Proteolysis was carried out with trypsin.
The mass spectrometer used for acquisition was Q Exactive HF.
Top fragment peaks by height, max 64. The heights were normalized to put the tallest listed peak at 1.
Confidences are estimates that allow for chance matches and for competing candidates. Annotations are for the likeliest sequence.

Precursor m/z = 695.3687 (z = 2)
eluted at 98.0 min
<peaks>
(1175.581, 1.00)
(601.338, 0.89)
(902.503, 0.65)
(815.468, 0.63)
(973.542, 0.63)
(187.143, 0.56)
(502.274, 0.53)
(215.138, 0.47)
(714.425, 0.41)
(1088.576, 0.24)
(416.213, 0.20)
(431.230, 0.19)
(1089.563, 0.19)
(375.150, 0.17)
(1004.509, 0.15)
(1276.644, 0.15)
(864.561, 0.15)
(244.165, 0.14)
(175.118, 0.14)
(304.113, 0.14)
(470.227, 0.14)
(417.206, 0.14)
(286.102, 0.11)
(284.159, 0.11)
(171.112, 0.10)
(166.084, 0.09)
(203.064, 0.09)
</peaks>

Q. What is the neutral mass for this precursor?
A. By the relation M = (m/z − 1.00728) × 2, M is 1388.723 Da.

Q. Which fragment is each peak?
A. y1 +R (175.118); y4 +NAA (431.230); y5 +A (502.274); y6 +V (601.338); y7 +I (714.425); y8 +T (815.468); y9 +S (902.503); y10 +A (973.542); y11 +N[Deamidated] (1088.576); y12 +S (1175.581); y13 +T (1276.644); b2 +IT (215.138); b3-H2O (284.159); b5-H2O (470.227); a2 (187.143); int VA (171.112); int SN[Deamidated] (203.064); int TSN[Deamidated]-H2O (286.102); int TSN[Deamidated] (304.113); int TSN[Deamidated]A (375.150)

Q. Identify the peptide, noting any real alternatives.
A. ITSN[Deamidated]ASTIVANAAR
Conf.: near certain

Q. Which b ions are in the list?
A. b2.